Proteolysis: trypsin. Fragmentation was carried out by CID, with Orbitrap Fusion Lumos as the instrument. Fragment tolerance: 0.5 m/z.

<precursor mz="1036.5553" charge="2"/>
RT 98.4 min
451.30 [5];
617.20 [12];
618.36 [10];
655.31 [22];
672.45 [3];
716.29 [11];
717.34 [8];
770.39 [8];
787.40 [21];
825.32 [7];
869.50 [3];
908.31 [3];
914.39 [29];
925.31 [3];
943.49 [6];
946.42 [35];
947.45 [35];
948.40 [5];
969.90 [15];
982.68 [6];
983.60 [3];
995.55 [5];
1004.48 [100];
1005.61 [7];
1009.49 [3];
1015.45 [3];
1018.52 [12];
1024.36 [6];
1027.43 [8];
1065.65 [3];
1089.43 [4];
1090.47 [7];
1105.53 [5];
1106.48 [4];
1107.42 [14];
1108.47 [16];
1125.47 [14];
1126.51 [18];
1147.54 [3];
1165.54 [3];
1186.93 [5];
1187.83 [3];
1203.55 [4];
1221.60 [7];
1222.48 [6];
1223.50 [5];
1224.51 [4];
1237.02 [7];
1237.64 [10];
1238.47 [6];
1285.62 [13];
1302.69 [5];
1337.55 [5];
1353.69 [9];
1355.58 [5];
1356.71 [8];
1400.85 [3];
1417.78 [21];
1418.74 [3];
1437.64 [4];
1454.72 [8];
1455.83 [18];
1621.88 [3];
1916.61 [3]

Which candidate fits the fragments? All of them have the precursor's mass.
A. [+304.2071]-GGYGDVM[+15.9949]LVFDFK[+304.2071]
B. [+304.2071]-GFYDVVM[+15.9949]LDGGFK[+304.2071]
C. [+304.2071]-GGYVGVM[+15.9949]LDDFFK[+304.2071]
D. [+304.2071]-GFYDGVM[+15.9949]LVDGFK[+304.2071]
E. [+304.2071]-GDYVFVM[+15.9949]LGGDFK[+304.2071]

Answer: D, [+304.2071]-GFYDGVM[+15.9949]LVDGFK[+304.2071]. For the b and y ions, the match counts are 3 for A, 9 for B, 3 for C, 15 for D and 6 for E.

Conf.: 99%
Peaks accounted for:
- y3, 655.31
- b4, 787.40
- b10, 1417.78
- y9, 1285.62
- y4, 770.39
- precursor-H2O^2+, 1027.43
- b7, 1090.47
- y6, 982.68
- b6, 943.49
- b9, 1302.69
- y1, 451.30
- b8, 1203.55
- y10, 1400.85
- b3, 672.45
- b12, 1621.88
- y5, 869.50
- b10 isotope, 1418.74
- b6-H2O, 925.31
- y6 isotope, 983.60